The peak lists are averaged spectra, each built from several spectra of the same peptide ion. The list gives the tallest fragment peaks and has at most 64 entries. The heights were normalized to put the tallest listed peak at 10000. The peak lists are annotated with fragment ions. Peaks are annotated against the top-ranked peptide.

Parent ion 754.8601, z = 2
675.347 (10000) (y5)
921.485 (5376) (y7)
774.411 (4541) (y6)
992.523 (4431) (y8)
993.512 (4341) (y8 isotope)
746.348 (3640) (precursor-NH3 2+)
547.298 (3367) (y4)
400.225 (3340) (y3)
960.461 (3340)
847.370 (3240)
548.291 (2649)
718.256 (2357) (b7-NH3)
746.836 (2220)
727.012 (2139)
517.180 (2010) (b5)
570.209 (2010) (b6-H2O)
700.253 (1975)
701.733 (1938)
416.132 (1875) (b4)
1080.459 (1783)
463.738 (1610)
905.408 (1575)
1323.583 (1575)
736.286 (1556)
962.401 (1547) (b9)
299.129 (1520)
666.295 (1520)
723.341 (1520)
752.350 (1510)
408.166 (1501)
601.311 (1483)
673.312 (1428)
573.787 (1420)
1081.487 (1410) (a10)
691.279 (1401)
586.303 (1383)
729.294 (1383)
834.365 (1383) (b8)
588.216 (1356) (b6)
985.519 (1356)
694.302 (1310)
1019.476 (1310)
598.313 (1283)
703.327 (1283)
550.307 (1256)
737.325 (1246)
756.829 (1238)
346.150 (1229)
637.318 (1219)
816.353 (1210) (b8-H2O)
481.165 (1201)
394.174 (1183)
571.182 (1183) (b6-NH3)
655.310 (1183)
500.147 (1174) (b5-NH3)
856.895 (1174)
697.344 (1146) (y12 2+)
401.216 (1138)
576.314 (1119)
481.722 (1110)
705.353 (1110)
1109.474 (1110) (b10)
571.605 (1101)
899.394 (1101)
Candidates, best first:
#1 DGENTAFVQFPQR [high, 99%]
Theoretical neutral mass: 1507.7056 Da
Intensity explained: 47%
Bonds covered: 8 of 12
Residues whose order the peaks leave open: G2-N4, P11-R13

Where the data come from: Biological source: Zea mays. Fragment ions were generated by CID.